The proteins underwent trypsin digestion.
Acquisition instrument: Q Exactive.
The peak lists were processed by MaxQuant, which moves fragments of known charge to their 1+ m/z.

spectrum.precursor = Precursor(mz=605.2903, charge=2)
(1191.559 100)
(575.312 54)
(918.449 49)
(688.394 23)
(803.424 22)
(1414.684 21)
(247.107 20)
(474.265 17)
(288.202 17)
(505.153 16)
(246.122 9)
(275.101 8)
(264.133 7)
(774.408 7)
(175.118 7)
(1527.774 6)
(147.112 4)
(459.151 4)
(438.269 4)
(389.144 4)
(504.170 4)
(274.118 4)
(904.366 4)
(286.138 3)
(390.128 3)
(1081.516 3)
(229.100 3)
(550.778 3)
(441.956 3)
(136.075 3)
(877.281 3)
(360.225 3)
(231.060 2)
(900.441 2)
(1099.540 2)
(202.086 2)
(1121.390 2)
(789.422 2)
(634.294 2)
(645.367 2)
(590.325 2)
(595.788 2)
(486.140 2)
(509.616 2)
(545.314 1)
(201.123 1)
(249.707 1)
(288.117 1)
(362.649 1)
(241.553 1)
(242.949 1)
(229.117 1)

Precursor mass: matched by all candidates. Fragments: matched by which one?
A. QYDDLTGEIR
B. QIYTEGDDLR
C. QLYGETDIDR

Select A (QYDDLTGEIR).

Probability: 0.99
Peak assignments: {"imm Y": 136.075, "y1": 175.118, "internal DL-CO": 201.123, "internal DL": 229.117, "internal DD": 231.060, "a2": 264.133, "b2-H2O": 274.118, "b2-NH3": 275.101, "internal TGE": 288.117, "y2": 288.202, "b3-H2O": 389.144, "b3-NH3": 390.128, "y4": 474.265, "b4-H2O": 504.170, "b4-NH3": 505.153, "y5": 575.312, "y6": 688.394, "y7": 803.424, "y8-H2O": 900.441, "b8-H2O": 904.366, "y8": 918.449, "y9": 1081.516}